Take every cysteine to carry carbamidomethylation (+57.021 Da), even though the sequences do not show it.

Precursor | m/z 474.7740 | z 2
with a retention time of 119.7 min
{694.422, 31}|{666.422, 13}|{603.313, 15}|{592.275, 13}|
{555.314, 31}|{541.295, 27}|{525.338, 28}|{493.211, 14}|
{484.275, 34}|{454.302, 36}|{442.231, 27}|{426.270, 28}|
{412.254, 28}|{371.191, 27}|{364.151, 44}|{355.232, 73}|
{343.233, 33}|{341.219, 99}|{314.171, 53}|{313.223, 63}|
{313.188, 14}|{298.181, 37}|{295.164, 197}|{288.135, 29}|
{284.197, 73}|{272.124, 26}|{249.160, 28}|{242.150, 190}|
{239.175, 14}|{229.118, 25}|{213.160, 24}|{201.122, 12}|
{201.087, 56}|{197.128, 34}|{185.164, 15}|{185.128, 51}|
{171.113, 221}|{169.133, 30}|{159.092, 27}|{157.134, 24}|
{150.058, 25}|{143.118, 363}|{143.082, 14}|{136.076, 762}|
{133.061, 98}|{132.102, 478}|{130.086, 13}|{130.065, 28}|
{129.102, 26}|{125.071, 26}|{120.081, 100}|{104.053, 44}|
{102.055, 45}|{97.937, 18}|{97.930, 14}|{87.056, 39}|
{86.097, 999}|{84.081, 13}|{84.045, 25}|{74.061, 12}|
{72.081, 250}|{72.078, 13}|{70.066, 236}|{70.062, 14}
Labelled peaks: 132.102 is y1 +L, 295.164 is y2 +Y, 171.113 is b2 +AV, 242.150 is b3 +A, 341.219 is b4 +V, 454.302 is b5 +I, 525.338 is b6 +A, 143.118 is a2, 313.223 is a4, 157.134 is internal-IA-CO, 185.128 is internal-IA, 185.164 is internal-VI-CO, 201.087 is internal-AE, 213.160 is internal-VI, 284.197 is internal-AVI, 314.171 is internal-IAE, 355.232 is internal-AVIA, 364.151 is internal-AEY, 72.081 is Imm-V, 84.045 is Imm-E-H2O, 86.097 is Imm-L/I, 102.055 is Imm-E, 136.076 is Imm-Y
Top hit: AVAVIAEYL - near certain, 99%
Modifications: none
Calculated monoisotopic mass: 947.5328 Da
Precursor mass error: +0.7 ppm
Cleavages seen: 7 of 8
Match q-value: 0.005
Protein's organism: Nematostella vectensis
Termini: one end was not made by the enzyme
Residues whose order the peaks leave open: A1-V2

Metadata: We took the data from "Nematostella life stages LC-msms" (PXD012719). Organism: Nematostella vectensis. The digest was prepared with trypsin. Fragmentation by HCD; spectra measured on Q Exactive.